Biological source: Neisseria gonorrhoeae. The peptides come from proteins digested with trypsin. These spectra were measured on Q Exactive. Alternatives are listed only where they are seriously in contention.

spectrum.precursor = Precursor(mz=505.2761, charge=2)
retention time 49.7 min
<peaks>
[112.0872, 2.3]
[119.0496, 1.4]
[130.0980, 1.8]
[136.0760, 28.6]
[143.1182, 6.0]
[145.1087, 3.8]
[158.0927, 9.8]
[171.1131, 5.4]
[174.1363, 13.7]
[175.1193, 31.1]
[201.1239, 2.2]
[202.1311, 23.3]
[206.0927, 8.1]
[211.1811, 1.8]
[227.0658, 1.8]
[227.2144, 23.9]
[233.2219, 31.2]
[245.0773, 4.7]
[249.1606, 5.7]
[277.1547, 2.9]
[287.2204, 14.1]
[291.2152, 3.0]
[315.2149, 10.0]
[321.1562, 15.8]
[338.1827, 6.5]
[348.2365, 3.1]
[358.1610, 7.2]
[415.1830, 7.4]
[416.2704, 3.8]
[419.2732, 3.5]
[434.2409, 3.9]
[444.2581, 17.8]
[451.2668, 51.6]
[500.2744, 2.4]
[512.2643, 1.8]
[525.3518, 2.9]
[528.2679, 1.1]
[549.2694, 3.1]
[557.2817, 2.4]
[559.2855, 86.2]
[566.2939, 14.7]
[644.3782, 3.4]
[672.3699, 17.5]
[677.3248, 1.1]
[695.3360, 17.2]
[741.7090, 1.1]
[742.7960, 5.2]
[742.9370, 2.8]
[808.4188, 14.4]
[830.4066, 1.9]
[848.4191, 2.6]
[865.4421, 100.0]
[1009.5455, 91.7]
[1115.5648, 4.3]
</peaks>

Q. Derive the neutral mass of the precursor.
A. Neutral mass = 2 × (m/z − 1.00728) = 1008.538 Da.

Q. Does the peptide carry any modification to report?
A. Yes. What should be reported: an iTRAQ 4-plex tag on the N-terminus.

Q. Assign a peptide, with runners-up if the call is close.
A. [iTRAQ4plex]-GIEDLYR
Assignment confidence: 0.99
Alternatives: nothing close

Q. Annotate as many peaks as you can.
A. {"175.1193": "y1", "338.1827": "y2", "451.2668": "y3", "566.2939": "y4", "695.3360": "y5", "808.4188": "y6", "202.1311": "b1", "315.2149": "b2", "444.2581": "b3", "559.2855": "b4", "672.3699": "b5", "158.0927": "y1-NH3", "321.1562": "y2-NH3", "434.2409": "y3-NH3", "549.2694": "y4-NH3", "677.3248": "y5-H2O", "174.1363": "a1", "287.2204": "a2", "644.3782": "a5", "1009.5455": "p", "227.0658": "int ED-H2O", "245.0773": "int ED", "249.1606": "int LY-CO", "277.1547": "int LY", "358.1610": "int IED", "112.0872": "imm R-NH3", "136.0760": "imm Y", "145.1087": "cleaved tag"}